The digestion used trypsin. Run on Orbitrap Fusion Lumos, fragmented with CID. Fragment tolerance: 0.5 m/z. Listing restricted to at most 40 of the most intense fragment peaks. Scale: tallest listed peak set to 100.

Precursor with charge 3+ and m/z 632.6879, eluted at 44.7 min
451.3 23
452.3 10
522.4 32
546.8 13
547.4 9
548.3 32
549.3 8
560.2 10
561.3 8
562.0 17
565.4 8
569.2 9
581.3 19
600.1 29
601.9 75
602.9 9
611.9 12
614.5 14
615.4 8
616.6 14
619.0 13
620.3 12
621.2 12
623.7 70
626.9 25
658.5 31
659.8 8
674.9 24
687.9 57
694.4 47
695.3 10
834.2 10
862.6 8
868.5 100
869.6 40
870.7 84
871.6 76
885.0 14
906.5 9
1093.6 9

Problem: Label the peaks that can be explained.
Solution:
ion	m/z
y1	451.3
y2	522.4
y4	694.4
y6	906.5
y10^2	658.5
b2	581.3
b8^2	601.9
b10^2	687.9
b3-H2O or y3-NH3	620.3
parent-H2O^3	626.9
y4 M+1	695.3

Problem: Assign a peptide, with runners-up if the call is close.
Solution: [TMTpro]-FEGRPVPDGDAK[TMTpro] (98%)

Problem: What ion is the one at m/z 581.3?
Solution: Ion: b2. m/z: 581.3. Corresponds to the first 2 residues (FE), charge 1+.

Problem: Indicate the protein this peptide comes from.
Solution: SH3 and PX domain-containing protein 2B (SH3PXD2B, A1X283), residues 325 to 336.

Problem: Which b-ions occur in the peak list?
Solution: b2, b8 and b10.

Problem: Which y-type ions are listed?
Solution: y1, y2, y4, y6 and y10.